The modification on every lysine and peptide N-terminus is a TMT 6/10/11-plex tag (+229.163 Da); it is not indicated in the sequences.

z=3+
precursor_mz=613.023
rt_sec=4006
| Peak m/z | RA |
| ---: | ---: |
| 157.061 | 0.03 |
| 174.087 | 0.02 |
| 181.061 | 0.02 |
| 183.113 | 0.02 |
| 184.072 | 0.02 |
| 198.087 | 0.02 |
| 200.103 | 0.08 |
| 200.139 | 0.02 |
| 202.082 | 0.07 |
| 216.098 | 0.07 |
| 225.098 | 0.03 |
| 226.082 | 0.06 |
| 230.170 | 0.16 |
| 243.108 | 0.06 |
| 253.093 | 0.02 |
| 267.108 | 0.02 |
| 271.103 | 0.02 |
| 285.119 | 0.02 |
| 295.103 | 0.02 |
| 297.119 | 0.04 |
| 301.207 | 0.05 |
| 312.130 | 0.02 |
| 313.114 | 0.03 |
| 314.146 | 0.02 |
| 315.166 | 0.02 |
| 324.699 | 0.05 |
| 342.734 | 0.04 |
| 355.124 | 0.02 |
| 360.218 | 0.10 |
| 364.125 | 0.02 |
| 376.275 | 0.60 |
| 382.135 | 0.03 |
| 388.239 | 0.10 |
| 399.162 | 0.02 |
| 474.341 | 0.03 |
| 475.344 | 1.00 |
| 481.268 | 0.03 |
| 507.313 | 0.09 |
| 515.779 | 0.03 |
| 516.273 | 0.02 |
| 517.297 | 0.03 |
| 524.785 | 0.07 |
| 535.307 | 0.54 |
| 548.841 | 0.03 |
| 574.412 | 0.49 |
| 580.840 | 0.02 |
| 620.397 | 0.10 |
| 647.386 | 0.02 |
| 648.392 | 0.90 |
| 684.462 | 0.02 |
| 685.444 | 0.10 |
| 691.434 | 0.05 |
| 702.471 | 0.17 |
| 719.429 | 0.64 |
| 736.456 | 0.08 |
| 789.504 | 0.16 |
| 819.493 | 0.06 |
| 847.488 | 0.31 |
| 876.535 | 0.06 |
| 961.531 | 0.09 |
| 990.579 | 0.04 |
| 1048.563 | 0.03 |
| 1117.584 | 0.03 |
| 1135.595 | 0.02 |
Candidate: ASFLAQNSSQVVK
Assignment confidence: 0.99
Alternatives: none
Chemical formula: C76[13C]8H139N19[15N]2O24
Intensity explained: 86%
Source protein: V-type proton ATPase subunit H (VhaSFD, Q9V3J1)
Protein's organism: Drosophila melanogaster
Residues whose order the peaks leave open: none
Identified fragments: 376.275: y1 +K, 475.344: y2 +V, 574.412: y3 +V, 702.471: y4 +Q, 789.504: y5 +S, 876.535: y6 +S, 990.579: y7 +N, 301.207: b1 +A, 388.239: b2 +S, 535.307: b3 +F, 648.392: b4 +L, 719.429: b5 +A, 847.488: b6 +Q, 961.531: b7 +N, 1048.563: b8 +S, 1135.595: b9 +S, 684.462: y4-H2O, 685.444: y4-NH3, 517.297: b3-H2O, 1117.584: b9-H2O, 507.313: a3, 620.397: a4, 691.434: a5, 819.493: a6, 174.087: internal-NS-CO, 184.072: internal-NS-H2O, 198.087: internal-SQ-H2O, 200.103: internal-AQ, 202.082: internal-NS, 216.098: internal-SQ, 243.108: internal-QN, 314.146: internal-AQN, 315.166: internal-SQV, 230.170: tag ion

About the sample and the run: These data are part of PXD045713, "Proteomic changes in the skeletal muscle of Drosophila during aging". The material is from Drosophila melanogaster. Recorded for this sample: run type: fraction series; strain: w1118; material: thorax (skeletal muscle), male; mixed conditions: age 1 week and 8 weeks; fraction: 5. The proteins were cleaved with trypsin. Fragmentation: HCD; instrument: Orbitrap Fusion.